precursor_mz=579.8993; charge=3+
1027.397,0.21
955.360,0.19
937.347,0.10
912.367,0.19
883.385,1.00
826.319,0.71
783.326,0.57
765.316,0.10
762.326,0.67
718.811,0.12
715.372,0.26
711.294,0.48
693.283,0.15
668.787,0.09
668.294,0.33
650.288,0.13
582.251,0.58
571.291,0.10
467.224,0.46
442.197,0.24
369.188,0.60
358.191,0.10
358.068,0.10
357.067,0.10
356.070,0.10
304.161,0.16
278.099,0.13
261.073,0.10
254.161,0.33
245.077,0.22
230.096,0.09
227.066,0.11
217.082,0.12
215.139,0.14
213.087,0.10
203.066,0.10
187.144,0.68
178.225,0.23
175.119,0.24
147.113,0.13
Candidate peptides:
- RPDPDSDEDEDYER: 0.99
Mods: none
Molecular formula: C69H100N20O33
Mass error: -0.1 ppm
Explained intensity: 59%
Cleavages seen: 10 of 13
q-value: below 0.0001
From protein: Splicing factor 45 (Rbm17, Q8JZX4)
Protein positions: 150-163
Neutral mass: 1736.676 Da
Order taken from the database: R1-P2, P4-S6
Fragment matches:
826.319: y6
369.188: b3
582.251: y4
783.326: b7
711.294: y5
467.224: y3
254.161: b2
668.294: b6
175.119: y1
245.077: internal-DE
1027.397: b9
955.360: y7
912.367: b8
304.161: y2
693.283: y5-H2O
650.288: b6-H2O
217.082: internal-DE-CO
227.066: internal-DE-H2O
765.316: b7-H2O
213.087: internal-PD
203.066: internal-DS
937.347: y7-H2O

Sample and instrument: Species sampled: Mus musculus. Conditions of this sample: strain: TSGFP trophoblast stem cell line; material: trophoblast stem cells; genotype: Tbl1x-3xFlag overexpression; treatment: PD0325901; dose: 3 µM; extract: anti-FLAG co-immunoprecipitation of nuclear extract, on-bead digest; method: Orbitrap Fusion Lumos. Digested with trypsin. Fragmentation technique: HCD.